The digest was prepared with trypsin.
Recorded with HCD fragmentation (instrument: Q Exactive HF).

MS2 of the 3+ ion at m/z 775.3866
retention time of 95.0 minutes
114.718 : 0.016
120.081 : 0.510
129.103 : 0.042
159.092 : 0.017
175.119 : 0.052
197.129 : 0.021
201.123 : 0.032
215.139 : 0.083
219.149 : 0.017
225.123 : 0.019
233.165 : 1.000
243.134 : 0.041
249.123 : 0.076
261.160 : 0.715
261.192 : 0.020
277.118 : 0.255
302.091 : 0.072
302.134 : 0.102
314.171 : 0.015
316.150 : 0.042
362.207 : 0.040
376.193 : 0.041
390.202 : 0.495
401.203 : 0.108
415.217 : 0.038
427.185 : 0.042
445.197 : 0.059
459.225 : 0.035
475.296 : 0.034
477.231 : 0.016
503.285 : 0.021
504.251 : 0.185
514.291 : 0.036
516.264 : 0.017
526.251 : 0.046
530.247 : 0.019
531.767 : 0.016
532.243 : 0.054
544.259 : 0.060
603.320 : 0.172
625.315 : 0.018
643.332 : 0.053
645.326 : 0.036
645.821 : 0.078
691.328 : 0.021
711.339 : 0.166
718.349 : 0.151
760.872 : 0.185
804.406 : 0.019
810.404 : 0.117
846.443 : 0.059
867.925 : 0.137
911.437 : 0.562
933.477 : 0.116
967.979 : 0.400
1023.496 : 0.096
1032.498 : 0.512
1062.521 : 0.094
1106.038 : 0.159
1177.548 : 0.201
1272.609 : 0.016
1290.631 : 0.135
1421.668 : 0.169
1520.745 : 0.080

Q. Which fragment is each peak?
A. {"imm. F": 120.081, "y1": 175.119, "internal IS": 201.123, "internal EI-CO": 215.139, "internal EI-H2O": 225.123, "a2": 233.165, "internal EI": 243.134, "internal FE-CO": 249.123, "b2": 261.160, "internal FE": 277.118, "internal SDV": 302.134, "internal DVV": 314.171, "internal ISD": 316.150, "a3": 362.207, "y3": 376.193, "b3": 390.202, "internal SDVV": 401.203, "y8-NH3 2+": 415.217, "internal VMLD": 459.225, "a4": 475.296, "internal FEIS": 477.231, "b4": 503.285, "y5": 504.251, "y10 2+": 531.767, "y6": 603.320, "y12 2+": 645.821, "y13 2+": 711.339, "y7": 718.349, "y14 2+": 760.872, "b7": 804.406, "y15 2+": 810.404, "y8": 846.443, "y16 2+": 867.925, "y17 2+": 911.437, "y9": 933.477, "y18 2+": 967.979, "y19-H2O 2+": 1023.496, "y19 2+": 1032.498, "y10": 1062.521, "y20 2+": 1106.038, "y11": 1177.548, "y12-H2O": 1272.609, "y12": 1290.631, "y13": 1421.668, "y14": 1520.745}

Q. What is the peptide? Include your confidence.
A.
1. IFEISDVVMLDESKDVGASNR (prob. 99%)

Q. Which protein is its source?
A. Phenylalanine--tRNA ligase beta subunit, cytoplasmic (At1g72550, Q9SGE9), residues 474 to 494; the same sequence is also encoded elsewhere (other genes: 1).